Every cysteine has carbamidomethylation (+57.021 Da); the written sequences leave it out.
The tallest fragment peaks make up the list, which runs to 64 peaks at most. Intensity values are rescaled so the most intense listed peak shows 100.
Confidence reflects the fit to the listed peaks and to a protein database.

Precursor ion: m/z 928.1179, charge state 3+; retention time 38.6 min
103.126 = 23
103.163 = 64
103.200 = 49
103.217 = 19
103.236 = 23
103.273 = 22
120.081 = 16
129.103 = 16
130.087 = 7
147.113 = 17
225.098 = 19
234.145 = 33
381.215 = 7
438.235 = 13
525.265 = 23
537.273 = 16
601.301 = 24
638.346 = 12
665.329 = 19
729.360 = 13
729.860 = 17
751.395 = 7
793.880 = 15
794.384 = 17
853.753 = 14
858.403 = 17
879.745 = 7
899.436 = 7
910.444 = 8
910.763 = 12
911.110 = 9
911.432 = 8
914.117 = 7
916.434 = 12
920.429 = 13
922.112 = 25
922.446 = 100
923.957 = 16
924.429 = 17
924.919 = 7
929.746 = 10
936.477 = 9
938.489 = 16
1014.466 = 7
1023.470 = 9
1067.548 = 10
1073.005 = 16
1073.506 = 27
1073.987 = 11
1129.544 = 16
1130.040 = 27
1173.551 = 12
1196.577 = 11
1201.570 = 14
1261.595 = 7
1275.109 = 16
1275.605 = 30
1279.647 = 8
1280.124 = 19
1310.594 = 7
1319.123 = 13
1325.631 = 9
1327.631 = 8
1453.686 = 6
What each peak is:
120.081	imm. F
129.103	y1-H2O
130.087	y1-NH3
147.113	y1
225.098	b2
234.145	y2
381.215	y3
438.235	y4
525.265	y5
537.273	b10^2
601.301	b11^2
638.346	y6
665.329	b12^2
729.360	b13^2
729.860	b13^2 M+1
751.395	b7
793.880	b14^2
794.384	b14^2 M+1
858.403	b15^2
922.112	prec-H2O^3
922.446	prec-NH3^3
936.477	b9
938.489	y10
1014.466	b19-H2O^2
1023.470	b19^2
1067.548	y11
1073.005	b20^2
1073.506	b20^2 M+1
1129.544	b21^2
1130.040	b21^2 M+1
1196.577	y12
1275.109	b24^2
1275.605	b24^2 M+1
1325.631	y13
1453.686	y14
Likeliest peptide: SHGGRKQGQHQQQEEEGGSVLSGFSK
Match probability: 99%
Mods: none
Precursor mass error: +5.0 ppm
Backbone bonds with an ion: 17 of 25
Neutral mass: 2781.332 Da

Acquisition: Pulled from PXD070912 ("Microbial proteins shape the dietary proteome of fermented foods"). Bead-beating lysis in 5% SDS, S-Trap digestion with trypsin, 1 µg peptides on 75 cm PepMap C18 nanoLC, 140 min gradient, Orbitrap Exploris 480 DDA top-15. Sample details: material: tempeh; extract: SDS lysate, S-Trap tryptic peptides. Digestion enzyme: trypsin. The measurements used Orbitrap Exploris 480 as the mass spectrometer and HCD for fragmentation.